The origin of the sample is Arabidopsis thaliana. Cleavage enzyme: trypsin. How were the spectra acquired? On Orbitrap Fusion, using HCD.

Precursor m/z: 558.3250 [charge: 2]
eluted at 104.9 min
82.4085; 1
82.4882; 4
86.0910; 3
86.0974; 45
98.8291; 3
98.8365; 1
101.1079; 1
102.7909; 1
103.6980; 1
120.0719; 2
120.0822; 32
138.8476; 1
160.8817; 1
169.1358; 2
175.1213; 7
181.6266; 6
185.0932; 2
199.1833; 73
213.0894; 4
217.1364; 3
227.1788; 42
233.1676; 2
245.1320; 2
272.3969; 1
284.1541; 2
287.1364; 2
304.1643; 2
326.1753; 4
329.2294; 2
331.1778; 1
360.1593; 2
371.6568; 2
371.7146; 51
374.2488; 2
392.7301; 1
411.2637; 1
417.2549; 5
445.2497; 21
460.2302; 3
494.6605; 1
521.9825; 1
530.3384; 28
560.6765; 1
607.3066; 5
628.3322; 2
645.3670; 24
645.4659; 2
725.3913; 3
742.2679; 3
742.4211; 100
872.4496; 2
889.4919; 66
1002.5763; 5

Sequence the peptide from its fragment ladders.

Charge 2+ and m/z 558.3250 put the neutral mass of the precursor at 1114.635 Da.

For the y series, read from the C-terminus and start from water plus a proton (19.018):
y1 175.1213: +156.1035 = R
y2 304.1643: +129.0430 = E
y3 417.2549: +113.0906 = L/I
y4 530.3384: +113.0835 = L/I
y5 645.3670: +115.0286 = D
y6 742.4211: +97.0541 = P
y7 889.4919: +147.0708 = F
y8 1002.5763: +113.0844 = L/I
Intact peptide (MH+) less the final y ion: 113.07 = L/I

Start at 1.007 (a proton) and follow the b series from the N-terminus:
b2 227.1788: +226.1715 = maybe L/I + L/I
b3 374.2488: +147.0700 = F

Peptide: LIFPDLLER | calculated mass: 1114.639 Da. Note that the steps do not separate L from I.

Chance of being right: 99%
Identified fragments:
imm(L/I) 86.0974
imm(F) 120.0822
y1+ 175.1213
int PD-CO 185.0932
a2+ 199.1833
int PD 213.0894
int FP-CO 217.1364
b2+ 227.1788
int FP 245.1320
y2-NH3+ 287.1364
y2+ 304.1643
int PDL 326.1753
int FPD 360.1593
y6++ 371.7146
b3+ 374.2488
y3+ 417.2549
y7++ 445.2497
y4+ 530.3384
y5+ 645.3670
y6-NH3+ 725.3913
y6+ 742.4211
y7+ 889.4919
y8+ 1002.5763